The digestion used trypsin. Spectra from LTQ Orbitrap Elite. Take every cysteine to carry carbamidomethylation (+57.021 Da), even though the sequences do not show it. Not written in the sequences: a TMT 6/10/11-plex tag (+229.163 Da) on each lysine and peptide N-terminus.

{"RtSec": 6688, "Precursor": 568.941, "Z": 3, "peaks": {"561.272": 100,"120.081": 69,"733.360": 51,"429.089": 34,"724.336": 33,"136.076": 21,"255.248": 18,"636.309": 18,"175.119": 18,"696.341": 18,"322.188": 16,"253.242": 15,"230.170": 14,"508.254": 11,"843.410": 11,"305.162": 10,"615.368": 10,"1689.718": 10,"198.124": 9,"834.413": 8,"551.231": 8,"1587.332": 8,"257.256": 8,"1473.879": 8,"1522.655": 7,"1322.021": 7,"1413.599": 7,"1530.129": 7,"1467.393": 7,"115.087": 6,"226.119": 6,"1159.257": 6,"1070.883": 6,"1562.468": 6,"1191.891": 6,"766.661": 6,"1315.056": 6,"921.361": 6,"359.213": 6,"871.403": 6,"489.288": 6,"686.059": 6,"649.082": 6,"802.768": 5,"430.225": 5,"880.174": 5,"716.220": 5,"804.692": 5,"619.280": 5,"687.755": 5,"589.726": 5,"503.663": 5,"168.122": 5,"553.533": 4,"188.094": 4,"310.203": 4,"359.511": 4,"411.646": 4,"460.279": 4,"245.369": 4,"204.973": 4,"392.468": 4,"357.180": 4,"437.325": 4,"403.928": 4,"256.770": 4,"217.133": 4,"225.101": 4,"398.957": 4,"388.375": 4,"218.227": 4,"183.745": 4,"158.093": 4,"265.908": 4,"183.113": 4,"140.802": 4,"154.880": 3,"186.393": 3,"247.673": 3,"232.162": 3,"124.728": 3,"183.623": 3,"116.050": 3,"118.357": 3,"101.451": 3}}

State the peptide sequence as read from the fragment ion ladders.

The precursor m/z of 568.941 at charge 3+ translates to a neutral mass of 1703.801 Da.

y series from the C-terminal end, starting value H2O + H+ (19.018):
y1 175.119: +156.101 = R
y2 322.188: +147.069 = F
y ion 508.254: +186.066 = a gap that may be W, or A + D, or E + G (this step gives no order)
y ion 636.309: +128.055 = Q
y ion 733.360: +97.051 = P
y ion 834.413: +101.053 = T
Taking the last y ion from MH+ leaves 870.40 = a gap, left open

Stepping through the b ions from the N-terminus, beginning from a proton (1.007):
b1 359.213: +358.206 = E with the terminal +229.16
b3 561.272: +202.059 = a gap that may be A + M, or D + S (this step gives no order)
b4 724.336: +163.064 = Y
b5 871.403: +147.067 = F

Result: E[gap 202.059]YFTPQ[gap 186.066]FR, incomplete where a mass is shown.

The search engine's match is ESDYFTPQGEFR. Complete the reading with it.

202.059 = SD (calculated 202.059)
186.066 = GE (calculated 186.064)
The whole peptide comes to 1703.799 Da, against 1703.801 measured.

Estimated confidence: secure, 99%
Fragment ions: 175.119 y1 +R | 322.188 y2 +F | 226.119 y3²⁺ +E | 508.254 y4 +G | 636.309 y5 +Q | 733.360 y6 +P | 834.413 y7 +T | 359.213 b1 +E | 561.272 b3 +SD | 724.336 b4 +Y | 871.403 b5 +F | 158.093 y1-NH3 | 305.162 y2-NH3 | 619.280 y5-NH3 | 696.341 a4 | 843.410 a5 | 120.081 F immonium | 136.076 Y immonium | 230.170 whole tag